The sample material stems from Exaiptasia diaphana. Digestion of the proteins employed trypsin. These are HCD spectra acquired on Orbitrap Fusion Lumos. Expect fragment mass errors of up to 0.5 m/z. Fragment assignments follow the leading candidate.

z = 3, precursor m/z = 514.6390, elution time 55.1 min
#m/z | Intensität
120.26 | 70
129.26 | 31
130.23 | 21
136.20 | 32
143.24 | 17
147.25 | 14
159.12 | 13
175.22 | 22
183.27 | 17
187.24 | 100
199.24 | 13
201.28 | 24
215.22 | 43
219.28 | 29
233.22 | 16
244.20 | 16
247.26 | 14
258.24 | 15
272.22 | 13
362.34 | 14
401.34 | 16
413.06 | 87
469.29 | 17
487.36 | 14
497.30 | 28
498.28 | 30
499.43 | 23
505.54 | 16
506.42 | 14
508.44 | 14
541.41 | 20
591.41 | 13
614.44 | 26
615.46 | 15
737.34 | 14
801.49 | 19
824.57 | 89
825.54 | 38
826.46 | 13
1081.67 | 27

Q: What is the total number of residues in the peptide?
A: The peptide has 14 residues.

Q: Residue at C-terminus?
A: R, arginine.

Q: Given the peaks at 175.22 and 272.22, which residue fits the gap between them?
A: That is a gap of 97.00, so it matches proline (P) (residue mass 97.05).

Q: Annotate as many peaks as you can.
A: 175.22 = y1+ +R | 272.22 = y2+ +P | 499.43 = y4+ +VK | 614.44 = y5+ +D | 824.57 = y7+ +PI | 413.06 = y7++ | 469.29 = y8++ +L | 498.28 = y9++ +G | 1081.67 = y10+ +S | 541.41 = y10++ | 215.22 = b2+ +TL | 362.34 = b3+ +F | 187.24 = a2+ | 120.26 = Imm-F | 825.54 = y7+ isotope

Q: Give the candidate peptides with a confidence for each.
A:
1. TLFVSGLPIDVKPR [firm, 99%]

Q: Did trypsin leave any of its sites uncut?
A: No.

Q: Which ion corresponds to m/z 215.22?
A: Identity of m/z 215.22: b2+ - the first 2 residues (TL), charge 1+.

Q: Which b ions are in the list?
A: b2 and b3.

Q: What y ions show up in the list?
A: y1, y2, y4, y5, y7, y8, y9 and y10.